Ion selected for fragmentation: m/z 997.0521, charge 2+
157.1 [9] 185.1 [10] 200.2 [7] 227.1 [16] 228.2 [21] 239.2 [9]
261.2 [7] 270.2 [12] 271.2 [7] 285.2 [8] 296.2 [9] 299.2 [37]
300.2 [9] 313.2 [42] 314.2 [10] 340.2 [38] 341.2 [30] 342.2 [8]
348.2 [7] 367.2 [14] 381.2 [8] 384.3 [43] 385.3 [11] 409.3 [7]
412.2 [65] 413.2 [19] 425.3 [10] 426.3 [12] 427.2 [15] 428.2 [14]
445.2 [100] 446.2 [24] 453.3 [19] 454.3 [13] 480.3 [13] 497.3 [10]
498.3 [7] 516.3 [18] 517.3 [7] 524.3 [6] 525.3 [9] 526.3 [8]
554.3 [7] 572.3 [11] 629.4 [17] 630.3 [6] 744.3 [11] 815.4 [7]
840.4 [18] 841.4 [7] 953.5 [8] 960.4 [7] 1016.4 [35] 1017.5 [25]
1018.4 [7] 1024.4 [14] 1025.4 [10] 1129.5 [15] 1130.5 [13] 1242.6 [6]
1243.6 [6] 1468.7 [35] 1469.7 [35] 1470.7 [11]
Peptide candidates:
1. AIAGVLPELIGGSADLAPSNK | confident
Calculated mass: 1992.0892 Da | Mass error: +0.2 ppm | Intensity explained: 61% | Bonds covered: 15 of 20 | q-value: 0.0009 | From protein: Transketolase (Tery_0450, Q119B5) | Specificity: one end was not made by the enzyme
Matched peaks: {"y4": 445.2, "b5": 412.2, "a5": 384.3, "b4": 313.2, "y11": 1016.4, "y15 iso1": 1469.7, "y15": 1468.7, "y11 iso1": 1017.5, "y4 iso1": 446.2, "a3": 228.2, "b5 iso1": 413.2, "y5": 516.3, "y6": 629.4, "y4-H2O": 427.2, "y12": 1129.5, "y12 iso1": 1130.5, "y10 2+": 480.3, "y7": 744.3, "a6": 497.3, "b2": 185.1, "a2": 157.1, "b6": 525.3, "b4-NH3": 296.2, "a4": 285.2, "y2": 261.2, "y8": 815.4, "y5 iso1": 517.3, "y3": 348.2, "y6 iso1": 630.3, "y13": 1242.6}

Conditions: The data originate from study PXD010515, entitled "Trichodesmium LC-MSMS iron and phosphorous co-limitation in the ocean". The sample was prepared from Trichodesmium erythraeum IMS101. Sample conditions: strain: IMS101. Protein digestion was performed with trypsin. These spectra were measured on Orbitrap Fusion. Fragment masses are of low resolution, good to about 0.5 m/z.